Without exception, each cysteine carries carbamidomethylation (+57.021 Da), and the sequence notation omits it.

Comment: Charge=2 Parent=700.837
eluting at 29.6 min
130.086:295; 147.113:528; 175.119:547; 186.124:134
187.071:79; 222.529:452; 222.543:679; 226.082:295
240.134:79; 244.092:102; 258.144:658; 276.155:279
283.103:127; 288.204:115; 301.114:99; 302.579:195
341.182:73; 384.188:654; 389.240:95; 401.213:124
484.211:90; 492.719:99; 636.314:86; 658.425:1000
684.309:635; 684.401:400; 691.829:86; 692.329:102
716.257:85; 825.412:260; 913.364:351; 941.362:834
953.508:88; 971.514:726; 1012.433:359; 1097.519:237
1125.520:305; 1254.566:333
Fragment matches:
ion	m/z
y1 +K	147.11
y2 +E	276.16
y3 +I	389.24
y8	971.51
y11^2 +NGE	636.31
b2 +EN	244.09
b3 +G	301.11
b8	913.36
b9 +V	1012.43
b10 +I	1125.52
b11 +E	1254.57
y1-NH3	130.09
y2-H2O	258.14
y8-H2O	953.51
b2-H2O	226.08
b3-H2O	283.10
a10	1097.52
prec-H2O^2	691.83
prec-NH3^2	692.33
int(GE)	187.07
int(PDRD)	484.21
Ranking:
* ENGEPDRDVIEK (99%)
Modified residues: none
Molecular formula: C57H93N17O24
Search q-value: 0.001
From protein: Vacuolar cation/proton exchanger 4 (KK1_026833, A0A151S9E7)
Measured neutral mass: 1399.659 Da
Order not shown by the fragments: P5-D8

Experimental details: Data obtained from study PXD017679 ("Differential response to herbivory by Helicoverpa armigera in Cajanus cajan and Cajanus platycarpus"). Organism: Cajanus cajan. Leaf proteomes of pod borer susceptible Cajanus cajan and resistant wild relative Cajanus platycarpus are compared after Helicoverpa armigera herbivory. The design likely includes control and herbivore-fed leaves at time points such as 96 h. The sample: material: leaf. Protease: trypsin. Measurements were performed with Q Exactive HF as the instrument.